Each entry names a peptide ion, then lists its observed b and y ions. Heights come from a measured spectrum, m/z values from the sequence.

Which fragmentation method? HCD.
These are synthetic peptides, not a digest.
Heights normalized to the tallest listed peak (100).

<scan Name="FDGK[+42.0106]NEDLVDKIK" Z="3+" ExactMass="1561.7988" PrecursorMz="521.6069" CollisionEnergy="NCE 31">
<masses>147.113 194.650 260.197 263.103 301.697 302.640 320.124 358.239 367.161 388.292 415.753 424.675 480.274 490.230 503.319 537.295 602.387 604.273 622.348 650.859 708.372 733.315 830.498 848.342 959.541 961.426 1073.584</masses>
<heights>35 2 29 34 11 4 1 9 6 23 5 5 2 18 66 14 80 15 15 98 100 5 31 33 14 4 37</heights>
<ion>"y1" "y3^2" "y2" "b2" "y5^2" "b5^2" "b3" "y6^2" "b6^2" "y3" "y7^2" "b7^2" "y8^2" "b4" "y4" "y9^2" "y5" "b5" "y10^2" "y11^2" "y12^2" "b6" "y7" "b7" "y8" "b8" "y9"</ion>
</scan>

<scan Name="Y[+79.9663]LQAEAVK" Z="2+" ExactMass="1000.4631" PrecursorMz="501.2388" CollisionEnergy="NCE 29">
<masses>147.113 246.181 317.218 357.121 379.724 446.261 485.180 517.298 556.217 645.357 756.296 758.441</masses>
<heights>30 15 19 24 7 18 16 87 6 100 2 14</heights>
<ion>"y1" "y2" "y3" "b2" "y7^2" "y4" "b3" "y5" "b4" "y6" "b6" "y7"</ion>
</scan>

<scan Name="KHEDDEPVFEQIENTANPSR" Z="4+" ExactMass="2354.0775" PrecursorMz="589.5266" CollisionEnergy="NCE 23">
<masses>175.119 180.106 237.127 266.161 272.646 323.169 359.204 377.654 380.191 409.516 426.180 444.712 452.202 473.247 475.714 489.897 501.254 544.284 549.249 565.283 604.608 613.770 625.258 645.331 677.799 703.339 734.341 754.300 759.374 798.862 801.400 855.884 888.417 906.408 941.926 950.421 998.948 1001.501 1097.490 1226.532</masses>
<heights>1 8 4 1 1 5 56 12 5 2 53 5 7 100 66 2 5 56 32 2 17 32 7 23 92 6 43 27 60 25 3 13 23 15 6 30 3 4 6 5</heights>
<ion>"y1" "y3^2" "y4^2" "b2" "y5^2" "y6^2" "y3" "b6^2" "y7^2" "b10^3" "b7^2" "y8^2" "b11^3" "y4" "b8^2" "b12^3" "y9^2" "y5" "b9^2" "y10^2" "b15^3" "b10^2" "b5" "y6" "b11^2" "y12^2" "b12^2" "b6" "y7" "b13^2" "y14^2" "b14^2" "y8" "b15^2" "b16^2" "b8" "b17^2" "y9" "b9" "b10"</ion>
</scan>

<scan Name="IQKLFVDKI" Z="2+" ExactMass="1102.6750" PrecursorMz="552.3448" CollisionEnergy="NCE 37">
<masses>132.102 242.150 260.197 370.245 375.224 474.292 483.329 486.797 621.361 630.397 734.445 862.540 990.598</masses>
<heights>32 99 85 35 71 44 42 20 87 20 38 100 13</heights>
<ion>"y1" "b2" "y2" "b3" "y3" "y4" "b4" "b8^2" "y5" "b5" "y6" "y7" "y8"</ion>
</scan>

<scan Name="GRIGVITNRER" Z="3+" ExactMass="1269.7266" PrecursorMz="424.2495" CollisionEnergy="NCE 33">
<masses>175.119 214.130 230.635 242.156 287.656 304.162 327.214 338.180 349.221 384.235 394.722 444.257 460.263 472.767 483.304 484.293 529.309 548.815 574.306 596.388 675.353 697.436 788.437 811.478</masses>
<heights>45 13 3 2 6 11 2 8 5 24 11 9 2 93 100 36 97 14 4 24 6 4 6 3</heights>
<ion>"y1" "b2" "y3^2" "b5^2" "y4^2" "y2" "b3" "y5^2" "b7^2" "b4" "y6^2" "y7^2" "y3" "y8^2" "b5" "b9^2" "y9^2" "b10^2" "y4" "b6" "y5" "b7" "y6" "b8"</ion>
</scan>

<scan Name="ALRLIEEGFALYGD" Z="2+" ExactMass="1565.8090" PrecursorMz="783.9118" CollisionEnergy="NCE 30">
<masses>134.045 185.128 191.066 341.230 354.130 441.756 454.314 467.214 515.290 538.251 550.809 567.398 607.351 696.440 825.483 882.504 1029.573 1100.610 1213.694 1376.757</masses>
<heights>5 4 12 5 51 10 3 6 26 2 20 12 2 12 12 24 31 90 100 3</heights>
<ion>"y1" "b2" "y2" "b3" "y3" "b8^2" "b4" "y4" "b9^2" "y5" "b10^2" "b5" "b11^2" "b6" "b7" "b8" "b9" "b10" "b11" "b12"</ion>
</scan>

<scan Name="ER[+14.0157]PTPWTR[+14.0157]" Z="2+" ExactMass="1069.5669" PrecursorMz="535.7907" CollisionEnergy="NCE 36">
<masses>189.135 287.161 290.182 298.164 300.167 337.685 386.211 441.727 471.269 476.262 498.267 573.314 674.362 771.415 781.399 882.447</masses>
<heights>57 14 2 4 21 2 11 1 67 4 15 44 11 100 14 12</heights>
<ion>"y1" "y4^2" "y2" "b5^2" "b2" "y5^2" "y6^2" "b7^2" "y7^2" "y3" "b4" "y4" "y5" "y6" "b6" "b7"</ion>
</scan>

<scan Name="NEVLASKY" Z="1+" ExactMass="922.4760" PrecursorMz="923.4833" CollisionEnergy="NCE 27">
<masses>244.093 310.176 343.161 397.208 456.245 468.245 527.282 581.329 614.314 680.398 742.409 809.440</masses>
<heights>47 20 100 28 53 35 36 32 22 17 8 2</heights>
<ion>"b2" "y2" "b3" "y3" "b4" "y4" "b5" "y5" "b6" "y6" "b7" "y7"</ion>
</scan>